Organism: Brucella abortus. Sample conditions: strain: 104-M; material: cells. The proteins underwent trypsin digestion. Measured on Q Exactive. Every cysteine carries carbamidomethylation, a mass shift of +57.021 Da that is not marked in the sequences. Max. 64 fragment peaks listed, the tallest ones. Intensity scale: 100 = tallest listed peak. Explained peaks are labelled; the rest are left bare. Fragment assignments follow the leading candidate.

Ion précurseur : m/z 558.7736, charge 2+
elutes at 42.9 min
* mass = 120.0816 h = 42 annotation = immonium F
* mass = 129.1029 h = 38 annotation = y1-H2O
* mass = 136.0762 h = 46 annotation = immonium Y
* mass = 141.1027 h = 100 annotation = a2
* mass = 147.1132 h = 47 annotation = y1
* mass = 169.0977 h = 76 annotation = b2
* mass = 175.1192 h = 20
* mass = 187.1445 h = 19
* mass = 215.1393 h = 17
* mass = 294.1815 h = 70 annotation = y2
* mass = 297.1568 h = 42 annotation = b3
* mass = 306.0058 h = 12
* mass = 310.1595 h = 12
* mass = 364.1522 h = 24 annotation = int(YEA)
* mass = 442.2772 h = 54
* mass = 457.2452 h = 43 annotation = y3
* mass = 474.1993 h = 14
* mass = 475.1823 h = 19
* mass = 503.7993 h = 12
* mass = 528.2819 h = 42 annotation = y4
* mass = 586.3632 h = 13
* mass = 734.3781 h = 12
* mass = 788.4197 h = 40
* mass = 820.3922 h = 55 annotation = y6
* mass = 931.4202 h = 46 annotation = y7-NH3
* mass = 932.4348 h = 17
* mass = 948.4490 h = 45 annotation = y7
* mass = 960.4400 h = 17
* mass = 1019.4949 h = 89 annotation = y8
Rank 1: PAQYEAYFK (0.99)
PTMs: none
Formula: C54H73N11O15
Calculated mass: 1115.5288 Da
Mass error: +3.5 ppm
Intensity explained: 74%
Backbone bonds with an ion: 7 of 8
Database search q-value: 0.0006
Protein match: ArsC family protein (BruAb1_0395, Q57EZ2)
Protein positions: 107-115
Organism: Brucella abortus
Precursor neutral mass: 1115.533 Da
Order taken from the database: Y4-E5